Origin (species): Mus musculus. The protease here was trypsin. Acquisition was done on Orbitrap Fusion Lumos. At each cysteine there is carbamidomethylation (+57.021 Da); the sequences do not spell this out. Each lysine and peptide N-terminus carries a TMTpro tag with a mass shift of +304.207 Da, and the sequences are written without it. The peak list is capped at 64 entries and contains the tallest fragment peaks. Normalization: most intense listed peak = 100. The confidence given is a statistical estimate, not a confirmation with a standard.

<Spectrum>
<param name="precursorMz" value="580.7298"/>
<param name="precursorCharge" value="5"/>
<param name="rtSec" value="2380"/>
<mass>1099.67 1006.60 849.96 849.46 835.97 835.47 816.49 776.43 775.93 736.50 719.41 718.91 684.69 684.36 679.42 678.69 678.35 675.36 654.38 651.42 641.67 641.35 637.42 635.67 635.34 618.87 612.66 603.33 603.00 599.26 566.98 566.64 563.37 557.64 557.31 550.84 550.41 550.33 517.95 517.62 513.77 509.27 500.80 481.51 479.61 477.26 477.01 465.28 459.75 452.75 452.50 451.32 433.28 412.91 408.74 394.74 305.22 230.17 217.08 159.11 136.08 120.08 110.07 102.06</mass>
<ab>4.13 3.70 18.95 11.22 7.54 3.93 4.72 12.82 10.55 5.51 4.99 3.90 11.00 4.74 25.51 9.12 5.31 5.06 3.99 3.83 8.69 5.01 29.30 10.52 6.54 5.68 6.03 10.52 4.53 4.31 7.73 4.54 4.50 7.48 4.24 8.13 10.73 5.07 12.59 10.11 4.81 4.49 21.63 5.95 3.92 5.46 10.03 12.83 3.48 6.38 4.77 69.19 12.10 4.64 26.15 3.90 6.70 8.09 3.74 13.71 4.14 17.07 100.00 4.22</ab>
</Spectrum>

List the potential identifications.
QFVHLAVHAENFHSEIVSVK
Match confidence: 0.99
Other candidates: n/a

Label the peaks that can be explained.
  451.32 y1
  637.42 y3
  433.28 b1
  679.42 b3
  408.74 b4²⁺
  465.28 b5²⁺
  500.80 b6²⁺
  1099.67 b7
  550.33 b7²⁺
  618.87 b8²⁺
  412.91 b8³⁺
  654.38 b9²⁺
  718.91 b10²⁺
  479.61 b10³⁺
  775.93 b11²⁺
  517.62 b11³⁺
  849.46 b12²⁺
  566.64 b12³⁺
  641.35 b14³⁺
  684.36 b15³⁺
  651.42 a3
  217.08 internal SE
  102.06 Imm-E
  110.07 Imm-H
  120.08 Imm-F
  305.22 cleaved tag
  517.95 b11³⁺ M+1
  566.98 b12³⁺ M+1
  641.67 b14³⁺ M+1
  684.69 b15³⁺ M+1
  719.41 b10²⁺ M+1
  776.43 b11²⁺ M+1
  849.96 b12²⁺ M+1

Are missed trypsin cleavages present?
No.

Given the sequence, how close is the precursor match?
Calculated m/z: 580.7273; error: +4.3 ppm.